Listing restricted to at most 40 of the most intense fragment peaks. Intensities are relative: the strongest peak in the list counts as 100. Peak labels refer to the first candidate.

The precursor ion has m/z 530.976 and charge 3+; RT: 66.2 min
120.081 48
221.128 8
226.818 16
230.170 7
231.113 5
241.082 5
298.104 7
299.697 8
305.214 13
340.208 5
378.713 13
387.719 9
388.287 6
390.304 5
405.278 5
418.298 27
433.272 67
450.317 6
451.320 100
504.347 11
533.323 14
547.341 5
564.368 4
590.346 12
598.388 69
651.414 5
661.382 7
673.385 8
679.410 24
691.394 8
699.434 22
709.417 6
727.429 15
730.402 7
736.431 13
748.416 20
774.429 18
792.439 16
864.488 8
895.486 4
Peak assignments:
451.320: y1+
598.388: y2+
299.697: y2++
727.429: y3+
433.272: b1+
679.410: b3+
736.431: b4+
864.488: b5+
709.417: y3-H2O+
895.486: y5-NH3+
405.278: a1+
504.347: a2+
651.414: a3+
120.081: imm(F)
305.214: tag ion
ID: [+304.2071]-QVFGQEFK[+304.2071]
Assignment confidence: 99%
Formula: C62[13C]14H117N13[15N]4O19
Theoretical neutral mass: 1589.9063 Da
Matched intensity: 61%
Order not shown by the fragments: V2-F3

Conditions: Proteolytic enzyme: trypsin. The data come from Orbitrap Fusion Lumos.